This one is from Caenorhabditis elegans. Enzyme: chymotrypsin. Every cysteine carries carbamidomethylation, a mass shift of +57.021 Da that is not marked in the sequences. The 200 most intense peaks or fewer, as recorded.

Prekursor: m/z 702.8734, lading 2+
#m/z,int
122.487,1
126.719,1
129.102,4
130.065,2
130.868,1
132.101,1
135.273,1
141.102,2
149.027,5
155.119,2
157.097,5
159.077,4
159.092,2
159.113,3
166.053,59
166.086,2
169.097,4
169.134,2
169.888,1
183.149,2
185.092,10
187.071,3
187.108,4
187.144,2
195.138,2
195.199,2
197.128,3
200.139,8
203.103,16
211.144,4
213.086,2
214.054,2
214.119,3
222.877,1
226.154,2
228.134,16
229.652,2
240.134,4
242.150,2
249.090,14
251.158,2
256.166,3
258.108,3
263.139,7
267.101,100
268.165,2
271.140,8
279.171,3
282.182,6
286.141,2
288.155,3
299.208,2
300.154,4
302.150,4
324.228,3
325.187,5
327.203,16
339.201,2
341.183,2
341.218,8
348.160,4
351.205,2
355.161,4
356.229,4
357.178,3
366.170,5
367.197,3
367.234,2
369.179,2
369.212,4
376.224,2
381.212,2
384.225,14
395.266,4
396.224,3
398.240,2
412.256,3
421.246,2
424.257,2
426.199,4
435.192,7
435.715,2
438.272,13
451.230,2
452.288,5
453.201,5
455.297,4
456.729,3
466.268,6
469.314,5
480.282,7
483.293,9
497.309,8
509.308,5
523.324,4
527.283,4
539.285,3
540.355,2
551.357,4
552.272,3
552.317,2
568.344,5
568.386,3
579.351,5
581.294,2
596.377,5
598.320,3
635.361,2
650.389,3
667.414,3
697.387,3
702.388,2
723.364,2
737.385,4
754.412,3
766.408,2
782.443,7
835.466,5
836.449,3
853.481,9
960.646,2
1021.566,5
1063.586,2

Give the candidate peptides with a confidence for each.
VGVNLLADAVSVTM[Oxidation] - firm

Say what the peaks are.
166.05 = y1, 267.10 = y2, 366.17 = y3, 453.20 = y4, 552.27 = y5, 157.10 = b2, 256.17 = b3, 483.29 = b5, 596.38 = b6, 667.41 = b7, 782.44 = b8, 853.48 = b9, 203.10 = y2-CH4SO, 249.09 = y2-H2O, 348.16 = y3-H2O, 435.19 = y4-H2O, 466.27 = b5-NH3, 579.35 = b6-NH3, 650.39 = b7-NH3, 835.47 = b9-H2O, 836.45 = b9-NH3, 1021.57 = b11-H2O, 129.10 = a2, 455.30 = a5, 568.39 = a6, 159.08 = AD-CO internal, 159.11 = VS-CO internal, 169.10 = VS-H2O internal, 187.07 = AD internal, 187.11 = VS internal, 200.14 = NL-CO internal, 214.12 = VN internal, 228.13 = NL internal, 258.11 = ADA internal, 271.14 = GVN internal, 286.14 = DAV internal, 288.16 = SVT internal, 300.15 = LAD internal, 327.20 = VNL internal, 341.22 = NLL internal, 357.18 = ADAV internal, 384.23 = GVNL internal, 412.26 = NLLA internal

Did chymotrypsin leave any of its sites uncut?
Missed cleavage count: 2; located after L5 and L6.

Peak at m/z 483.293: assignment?
What appears at m/z 483.293 is b5, namely the first 5 residues (VGVNL), charge 1+.

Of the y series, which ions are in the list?
y1, y2, y3, y4 and y5.